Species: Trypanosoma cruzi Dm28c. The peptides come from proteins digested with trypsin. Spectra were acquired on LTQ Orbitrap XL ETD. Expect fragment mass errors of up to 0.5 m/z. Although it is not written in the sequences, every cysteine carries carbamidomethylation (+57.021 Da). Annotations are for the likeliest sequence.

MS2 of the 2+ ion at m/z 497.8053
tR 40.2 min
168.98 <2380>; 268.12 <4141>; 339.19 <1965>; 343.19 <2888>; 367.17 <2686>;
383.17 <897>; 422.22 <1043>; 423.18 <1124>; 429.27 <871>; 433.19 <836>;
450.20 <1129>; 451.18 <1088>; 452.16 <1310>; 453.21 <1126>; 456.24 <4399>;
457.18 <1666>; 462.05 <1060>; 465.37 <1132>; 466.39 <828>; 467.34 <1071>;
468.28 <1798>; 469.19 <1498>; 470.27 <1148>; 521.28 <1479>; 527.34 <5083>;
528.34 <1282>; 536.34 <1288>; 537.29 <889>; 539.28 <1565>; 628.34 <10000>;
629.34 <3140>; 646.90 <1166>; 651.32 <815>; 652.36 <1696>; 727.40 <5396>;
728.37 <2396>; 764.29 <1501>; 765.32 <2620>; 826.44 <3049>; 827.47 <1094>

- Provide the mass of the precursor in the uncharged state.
  993.596 Da, where the mass equals 2 times (m/z − 1.00728).

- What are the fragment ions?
  343.19 (y3 +PAR), 456.24 (y4 +L), 527.34 (y5 +A), 628.34 (y6 +T), 727.40 (y7 +V), 826.44 (y8 +V), 168.98 (b2 +PA), 268.12 (b3 +V), 367.17 (b4 +V), 468.28 (b5 +T), 539.28 (b6 +A), 652.36 (b7 +L), 450.20 (b5-H2O), 521.28 (b6-H2O), 339.19 (a4), 457.18 (y4 iso1), 528.34 (y5 iso1), 629.34 (y6 iso1), 728.37 (y7 iso1), 827.47 (y8 iso1)

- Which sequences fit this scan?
  1) PAVVTALPAR (confidence 99%)

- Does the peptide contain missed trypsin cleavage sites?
  None present.

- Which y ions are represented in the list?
  y3, y4, y5, y6, y7 and y8.